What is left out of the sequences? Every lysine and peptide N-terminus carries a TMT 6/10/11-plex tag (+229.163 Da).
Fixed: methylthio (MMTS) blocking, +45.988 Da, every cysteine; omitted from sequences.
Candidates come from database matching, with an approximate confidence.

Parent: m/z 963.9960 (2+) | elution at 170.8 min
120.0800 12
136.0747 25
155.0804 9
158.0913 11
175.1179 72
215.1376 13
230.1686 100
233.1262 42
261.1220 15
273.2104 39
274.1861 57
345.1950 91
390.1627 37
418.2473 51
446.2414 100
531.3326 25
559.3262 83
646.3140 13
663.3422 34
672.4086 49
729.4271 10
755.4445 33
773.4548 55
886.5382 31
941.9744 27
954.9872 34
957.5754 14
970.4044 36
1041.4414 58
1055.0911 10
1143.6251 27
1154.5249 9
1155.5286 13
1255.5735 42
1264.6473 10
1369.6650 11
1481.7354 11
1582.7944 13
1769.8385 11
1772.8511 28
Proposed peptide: DTLLTLAGCTPYEVR (0.99)
PTMs: only the fixed ones | Formula: C81[13C]4H140N19[15N]O26S2 | Share of listed intensity explained: 87% | Bonds covered: 10 of 14 | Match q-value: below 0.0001 | Precursor neutral mass: 1925.977 Da
Fragment annotation: imm Y = 136.07, y1-NH3 = 158.09, y1 = 175.12, internal TL = 215.14, cleaved tag = 230.17, internal PY-CO = 233.13, internal PY = 261.12, y2 = 274.19, b1 = 345.20, internal PYE = 390.16, a2 = 418.25, b2 = 446.24, a3 = 531.33, b3 = 559.33, y5-NH3 = 646.31, y5 = 663.34, b4 = 672.41, b5-H2O = 755.44, b5 = 773.45, b6 = 886.54, p-H2O²⁺ = 954.99, b7 = 957.58, y8 = 970.40, y9 = 1041.44, y10 = 1154.52, y10+i = 1155.53, y11 = 1255.57, b10 = 1264.65, y13 = 1481.74, y14 = 1582.79

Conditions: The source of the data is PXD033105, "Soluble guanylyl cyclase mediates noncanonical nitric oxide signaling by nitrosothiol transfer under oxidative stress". The study covers Mus musculus and Rattus norvegicus. Proteolysis: trypsin. Source instrument: Q Exactive HF.